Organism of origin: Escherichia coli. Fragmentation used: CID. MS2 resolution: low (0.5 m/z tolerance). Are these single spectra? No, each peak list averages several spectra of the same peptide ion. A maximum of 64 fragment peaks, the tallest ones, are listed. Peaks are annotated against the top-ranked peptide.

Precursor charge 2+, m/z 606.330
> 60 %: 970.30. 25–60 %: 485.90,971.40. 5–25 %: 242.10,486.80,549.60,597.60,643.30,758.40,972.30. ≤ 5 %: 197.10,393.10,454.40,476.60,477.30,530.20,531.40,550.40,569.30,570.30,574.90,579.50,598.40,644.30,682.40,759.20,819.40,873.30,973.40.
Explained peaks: 242.10 = b2; 393.10 = y3; 485.90 = y8++; 530.20 = y4; 549.60 = y9++; 569.30 = b5; 570.30 = b5 iso1; 643.30 = y5; 644.30 = y5 iso1; 682.40 = b6; 758.40 = y6; 819.40 = b7; 970.30 = y8; 971.40 = y8 iso1
Proposed sequence: IKPDDIHFAR (firm, 99%)
PTMs: none
Calculated mass: 1210.6459 Da
Share of listed intensity explained: 85%
Organism: Escherichia coli